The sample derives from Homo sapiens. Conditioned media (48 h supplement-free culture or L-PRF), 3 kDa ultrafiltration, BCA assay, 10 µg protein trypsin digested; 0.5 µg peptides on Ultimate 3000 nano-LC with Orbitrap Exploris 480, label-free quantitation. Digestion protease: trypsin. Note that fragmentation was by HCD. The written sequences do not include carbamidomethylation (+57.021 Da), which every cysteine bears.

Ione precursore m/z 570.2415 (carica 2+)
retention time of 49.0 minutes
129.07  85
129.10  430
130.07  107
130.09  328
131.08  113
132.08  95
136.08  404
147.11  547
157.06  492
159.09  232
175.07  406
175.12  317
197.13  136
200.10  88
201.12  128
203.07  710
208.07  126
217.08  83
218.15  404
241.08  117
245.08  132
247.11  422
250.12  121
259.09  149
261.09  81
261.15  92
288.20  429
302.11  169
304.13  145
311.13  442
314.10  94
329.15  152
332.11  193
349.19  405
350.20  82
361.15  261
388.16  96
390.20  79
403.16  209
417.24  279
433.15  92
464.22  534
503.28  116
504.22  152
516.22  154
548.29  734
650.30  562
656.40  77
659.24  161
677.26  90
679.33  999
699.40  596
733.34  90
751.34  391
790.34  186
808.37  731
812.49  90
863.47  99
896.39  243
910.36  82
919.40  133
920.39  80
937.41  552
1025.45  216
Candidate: SDEEMMELR 0.99
Precursor error: +4.4 ppm
Explained intensity: 34%
Cleavages seen: 7 of 8
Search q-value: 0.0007
Protein: Plastin-2 (LCP1, P13796)
Position in protein: 7-15
Observed mass: 1138.468 Da
Cleavage: one end was not made by the enzyme
Stretches of unproven order: S1-D2
Identified fragments:
* 175.07 = a2
* 175.12 = y1
* 203.07 = b2
* 288.20 = y2
* 314.10 = b3-18
* 332.11 = b3
* 417.24 = y3
* 548.29 = y4
* 679.33 = y5
* 808.37 = y6
* 919.40 = y7-18
* 920.39 = y7-17
* 937.41 = y7